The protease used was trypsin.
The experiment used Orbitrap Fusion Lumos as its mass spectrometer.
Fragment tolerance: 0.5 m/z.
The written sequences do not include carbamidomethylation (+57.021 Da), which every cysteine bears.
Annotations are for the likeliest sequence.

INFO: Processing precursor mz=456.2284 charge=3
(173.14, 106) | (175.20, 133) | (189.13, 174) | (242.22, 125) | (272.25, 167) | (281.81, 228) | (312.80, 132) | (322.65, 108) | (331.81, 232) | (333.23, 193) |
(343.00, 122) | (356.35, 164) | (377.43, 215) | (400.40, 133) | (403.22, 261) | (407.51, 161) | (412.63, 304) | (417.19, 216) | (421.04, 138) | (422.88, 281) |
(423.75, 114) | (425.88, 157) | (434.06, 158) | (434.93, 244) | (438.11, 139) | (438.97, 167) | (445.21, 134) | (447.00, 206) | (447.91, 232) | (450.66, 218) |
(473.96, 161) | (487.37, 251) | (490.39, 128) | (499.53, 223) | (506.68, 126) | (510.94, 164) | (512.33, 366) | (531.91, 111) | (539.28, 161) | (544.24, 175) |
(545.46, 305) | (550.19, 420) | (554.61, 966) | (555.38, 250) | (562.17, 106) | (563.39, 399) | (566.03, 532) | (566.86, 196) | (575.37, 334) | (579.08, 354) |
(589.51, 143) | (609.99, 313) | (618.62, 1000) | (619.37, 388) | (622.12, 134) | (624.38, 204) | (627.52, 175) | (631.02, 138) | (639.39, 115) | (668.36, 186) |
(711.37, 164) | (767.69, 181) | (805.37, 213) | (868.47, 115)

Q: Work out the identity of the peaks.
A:
| m/z | ion |
|---|---|
| 175.20 | y(1) +R |
| 272.25 | y(2) +P |
| 400.40 | y(3) +K |
| 487.37 | y(4) +S |
| 624.38 | y(5) +H |
| 312.80 | y(5)++ |
| 377.43 | y(6)++ +E |
| 868.47 | y(7) +D |
| 434.93 | y(7)++ |
| 499.53 | y(8)++ +E |
| 563.39 | y(9)++ +Q |
| 627.52 | y(10)++ +Q |
| 242.22 | b(2) +IQ |

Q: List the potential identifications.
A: IQQEDEHSKPR
Estimated probability: 0.99

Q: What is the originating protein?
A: Intersectin-1 isoform X1 (ITSN1, A0A6J0TXV1), residues 661 to 671.

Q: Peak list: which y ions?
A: y1, y2, y3, y4, y5, y6, y7, y8, y9 and y10.

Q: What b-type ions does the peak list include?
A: b2.